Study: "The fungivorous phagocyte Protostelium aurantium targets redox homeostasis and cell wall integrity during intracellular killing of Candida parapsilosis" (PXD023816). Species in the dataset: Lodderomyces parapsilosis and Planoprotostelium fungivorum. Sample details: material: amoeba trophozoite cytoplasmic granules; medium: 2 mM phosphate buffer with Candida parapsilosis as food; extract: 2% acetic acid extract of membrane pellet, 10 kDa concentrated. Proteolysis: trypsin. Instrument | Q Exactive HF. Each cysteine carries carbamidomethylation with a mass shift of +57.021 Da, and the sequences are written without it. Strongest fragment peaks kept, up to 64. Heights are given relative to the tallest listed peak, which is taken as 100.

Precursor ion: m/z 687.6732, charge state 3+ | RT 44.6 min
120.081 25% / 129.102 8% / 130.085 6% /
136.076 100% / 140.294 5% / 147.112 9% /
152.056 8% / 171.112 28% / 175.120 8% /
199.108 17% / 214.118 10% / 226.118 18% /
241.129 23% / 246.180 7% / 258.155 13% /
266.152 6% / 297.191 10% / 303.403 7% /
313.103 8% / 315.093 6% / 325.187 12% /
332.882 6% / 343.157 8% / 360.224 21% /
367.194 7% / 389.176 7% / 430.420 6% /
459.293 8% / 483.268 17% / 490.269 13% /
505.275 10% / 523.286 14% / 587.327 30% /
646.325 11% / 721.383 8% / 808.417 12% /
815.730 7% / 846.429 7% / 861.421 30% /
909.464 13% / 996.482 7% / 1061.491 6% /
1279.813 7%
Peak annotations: 147.11 = y1+ +K, 246.18 = y2+ +V, 360.22 = y3+ +N, 459.29 = y4+ +V, 721.38 = y6+ +DF, 808.42 = y7+ +S, 909.46 = y8+ +T, 258.16 = b2+ +TR, 483.27 = b4+ +PQ, 646.33 = b5+ +Y, 861.42 = b7+ +TN, 129.10 = y1-H2O+, 130.09 = y1-NH3+, 241.13 = b2-NH3+, 214.12 = internal VN, 226.12 = internal PQ, 120.08 = imm. F, 136.08 = imm. Y
Match: TRPQYTNYQTSDFVNVK (firm)
Theoretical neutral mass: 2059.9963 Da | Intensity explained: 57% | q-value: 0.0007 | Protein match: Rhamnogalacturonase A/B/Epimerase-like pectate lyase domain-containing protein (PROFUN_05627, A0A2P6MUI7) | Residues: 769-785 | Taxon: Planoprotostelium fungivorum | Precursor neutral mass: 2059.998 Da